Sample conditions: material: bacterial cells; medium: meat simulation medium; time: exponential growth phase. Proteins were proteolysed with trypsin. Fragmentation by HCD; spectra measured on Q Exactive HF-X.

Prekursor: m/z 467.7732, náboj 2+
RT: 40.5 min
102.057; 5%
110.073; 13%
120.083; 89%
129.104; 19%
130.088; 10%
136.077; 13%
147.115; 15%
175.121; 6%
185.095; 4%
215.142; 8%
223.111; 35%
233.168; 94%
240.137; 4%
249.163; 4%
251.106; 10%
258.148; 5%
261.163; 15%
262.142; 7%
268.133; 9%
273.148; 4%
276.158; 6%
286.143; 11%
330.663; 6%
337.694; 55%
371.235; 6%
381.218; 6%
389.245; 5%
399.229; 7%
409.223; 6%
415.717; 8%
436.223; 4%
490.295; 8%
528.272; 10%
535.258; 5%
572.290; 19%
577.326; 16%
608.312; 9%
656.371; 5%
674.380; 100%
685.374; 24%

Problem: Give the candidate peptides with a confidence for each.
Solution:
  FLPSTIEK	99%

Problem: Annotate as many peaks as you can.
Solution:
- 102.06: immonium E
- 120.08: immonium F
- 129.10: y1-H2O
- 130.09: y1-NH3
- 147.12: y1
- 185.10: int(PS)
- 215.14: int(TI)
- 233.17: a2
- 258.15: y2-H2O
- 261.16: b2
- 268.13: int(PST-H2O)
- 276.16: y2
- 286.14: int(PST)
- 337.69: y6(2+)
- 371.24: y3-H2O
- 389.25: y3
- 399.23: int(LPST)
- 490.30: y4
- 528.27: int(PSTIE)
- 577.33: y5
- 656.37: y6-H2O
- 674.38: y6